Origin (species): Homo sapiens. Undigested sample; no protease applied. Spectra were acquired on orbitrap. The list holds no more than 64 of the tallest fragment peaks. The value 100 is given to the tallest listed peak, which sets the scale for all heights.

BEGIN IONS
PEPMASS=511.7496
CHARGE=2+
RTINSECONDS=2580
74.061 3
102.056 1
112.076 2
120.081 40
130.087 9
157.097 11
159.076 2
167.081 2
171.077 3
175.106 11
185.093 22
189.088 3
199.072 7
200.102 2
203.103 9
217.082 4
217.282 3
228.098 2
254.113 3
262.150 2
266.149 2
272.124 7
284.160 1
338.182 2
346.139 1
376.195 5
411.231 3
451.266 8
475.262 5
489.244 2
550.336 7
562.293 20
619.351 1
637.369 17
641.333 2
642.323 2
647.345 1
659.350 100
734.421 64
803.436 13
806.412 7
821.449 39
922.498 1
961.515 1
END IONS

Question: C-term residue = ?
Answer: Residue: arginine (R).

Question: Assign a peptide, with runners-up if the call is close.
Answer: ESFPSVNSR, secure, 99%

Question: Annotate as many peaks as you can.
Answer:
| m/z | ion |
|---|---|
| 262.150 | y2 |
| 376.195 | y3 |
| 475.262 | y4 |
| 562.293 | y5 |
| 659.350 | y6 |
| 806.412 | y7 |
| 217.082 | b2 |
| 641.333 | y6-H2O |
| 642.323 | y6-NH3 |
| 199.072 | b2-H2O |
| 346.139 | b3-H2O |
| 102.056 | a1 |
| 189.088 | a2 |
| 157.097 | int PS-CO |
| 167.081 | int PS-H2O |
| 185.093 | int PS |
| 266.149 | int PSV-H2O |
| 284.160 | int PSV |
| 120.081 | immonium F |
Likely interfering peptide: TTSPSVIYR (2+, m/z 512.28): b2 203.103, y2 338.182, y3 451.266, y4 550.336, y5 637.369, y6 734.421, y7 821.449, y8 922.498